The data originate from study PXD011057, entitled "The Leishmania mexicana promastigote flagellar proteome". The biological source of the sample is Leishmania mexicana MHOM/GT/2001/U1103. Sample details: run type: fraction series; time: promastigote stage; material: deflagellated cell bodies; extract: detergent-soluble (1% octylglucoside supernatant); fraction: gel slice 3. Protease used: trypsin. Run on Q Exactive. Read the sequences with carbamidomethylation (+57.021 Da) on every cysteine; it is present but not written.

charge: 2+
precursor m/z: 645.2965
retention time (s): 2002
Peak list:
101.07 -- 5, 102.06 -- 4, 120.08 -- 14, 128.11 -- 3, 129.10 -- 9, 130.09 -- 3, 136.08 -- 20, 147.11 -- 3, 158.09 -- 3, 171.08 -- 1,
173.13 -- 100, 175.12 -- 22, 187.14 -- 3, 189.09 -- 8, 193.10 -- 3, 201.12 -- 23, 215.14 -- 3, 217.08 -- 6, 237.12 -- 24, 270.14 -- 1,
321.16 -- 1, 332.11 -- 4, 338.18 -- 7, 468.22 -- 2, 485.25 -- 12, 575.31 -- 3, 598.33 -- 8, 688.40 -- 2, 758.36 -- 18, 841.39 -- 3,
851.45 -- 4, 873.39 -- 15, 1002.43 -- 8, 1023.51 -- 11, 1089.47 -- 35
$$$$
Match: SLSEDCLFYR (confident, 99%)
Molecular formula: C56H84N14O19S
Mass error: +2.1 ppm
Matched intensity: 80%
From protein: Membrane-bound acid phosphatase (LMXM_36_2570, E9AT34)
Residues: 428-437
Organism: Leishmania mexicana
Observed mass: 1288.578 Da
Order taken from the database: S1-L2
Annotated peaks: 173.13 a2+, 1089.47 y8+, 201.12 b2+, 175.12 y1+, 136.08 imm Y, 758.36 y5+, 873.39 y6+, 120.08 imm F, 485.25 y3+, 598.33 y4+, 1002.43 y7+, 189.09 int SE-CO, 338.18 y2+, 217.08 int SE, 102.06 imm E, 332.11 int SED, 158.09 y1-NH3+, 468.22 y3-NH3+, 270.14 b3-H2O+, 321.16 y2-NH3+